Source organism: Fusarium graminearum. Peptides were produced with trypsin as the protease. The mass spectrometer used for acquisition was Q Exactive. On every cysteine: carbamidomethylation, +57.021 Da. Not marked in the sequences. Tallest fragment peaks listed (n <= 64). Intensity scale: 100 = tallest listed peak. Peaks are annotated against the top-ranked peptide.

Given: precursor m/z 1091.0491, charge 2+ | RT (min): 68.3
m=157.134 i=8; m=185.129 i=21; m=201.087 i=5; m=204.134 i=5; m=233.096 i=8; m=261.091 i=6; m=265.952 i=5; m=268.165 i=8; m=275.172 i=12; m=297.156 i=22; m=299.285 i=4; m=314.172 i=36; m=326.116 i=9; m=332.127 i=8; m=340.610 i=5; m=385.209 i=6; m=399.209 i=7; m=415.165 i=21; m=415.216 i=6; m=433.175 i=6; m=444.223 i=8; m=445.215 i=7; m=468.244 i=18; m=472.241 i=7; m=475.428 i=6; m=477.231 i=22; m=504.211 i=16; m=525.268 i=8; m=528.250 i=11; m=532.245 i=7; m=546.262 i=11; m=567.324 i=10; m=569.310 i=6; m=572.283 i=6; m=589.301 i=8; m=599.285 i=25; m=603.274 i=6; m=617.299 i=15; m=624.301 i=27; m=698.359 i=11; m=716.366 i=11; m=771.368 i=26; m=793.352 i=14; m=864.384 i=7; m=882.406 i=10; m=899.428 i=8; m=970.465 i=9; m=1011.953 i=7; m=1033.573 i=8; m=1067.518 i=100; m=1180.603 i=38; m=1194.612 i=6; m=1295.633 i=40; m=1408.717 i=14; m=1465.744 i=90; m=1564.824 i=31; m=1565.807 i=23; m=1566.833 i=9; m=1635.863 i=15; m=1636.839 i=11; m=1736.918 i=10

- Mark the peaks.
  157.134 a(2), 185.129 b(2), 201.087 internal AE, 204.134 y(2), 233.096 internal MT, 261.091 internal EM, 275.172 y(3), 297.156 internal PAQ, 314.172 b(3), 332.127 internal AEM, 385.209 internal VGLD, 433.175 internal AEMT, 444.223 internal PAQF, 445.215 b(4), 477.231 y(5), 528.250 b(5)-H2O, 546.262 b(5), 589.301 a(6), 599.285 b(6)-H2O, 617.299 b(6), 624.301 y(6), 698.359 b(7)-H2O, 716.366 b(7), 771.368 y(7), 882.406 y(8)-NH3, 899.428 y(8), 970.465 y(9), 1067.518 y(10), 1180.603 y(11), 1295.633 y(12), 1408.717 y(13), 1465.744 y(14)

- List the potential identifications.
  LAEMTAVGLDLPAQFFSDAGK
Reliability: high, 99%

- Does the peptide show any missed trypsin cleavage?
  There are none.

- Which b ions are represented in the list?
  b2, b3, b4, b5, b6 and b7.

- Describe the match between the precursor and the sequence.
  The calculated value is m/z 1091.0485, and the resulting error is +0.6 ppm.